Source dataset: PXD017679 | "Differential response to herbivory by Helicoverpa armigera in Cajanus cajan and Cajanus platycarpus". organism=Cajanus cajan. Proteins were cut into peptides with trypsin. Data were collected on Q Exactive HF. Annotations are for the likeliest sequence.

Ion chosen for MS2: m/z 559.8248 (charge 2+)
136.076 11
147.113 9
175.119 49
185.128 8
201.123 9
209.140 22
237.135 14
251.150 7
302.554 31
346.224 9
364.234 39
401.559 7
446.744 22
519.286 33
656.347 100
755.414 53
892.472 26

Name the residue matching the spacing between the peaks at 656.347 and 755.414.
Delta = 99.067; match: valine (V) (residue mass 99.068).

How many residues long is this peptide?
10 residues long.

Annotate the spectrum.
175.119 y1; 209.140 internal HV-CO; 237.135 internal HV; 251.150 internal LH; 346.224 b3-H2O; 364.234 b3; 446.744 y8++; 519.286 y5; 656.347 y6; 755.414 y7; 892.472 y8

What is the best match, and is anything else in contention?
LLHVHSVASR [99%]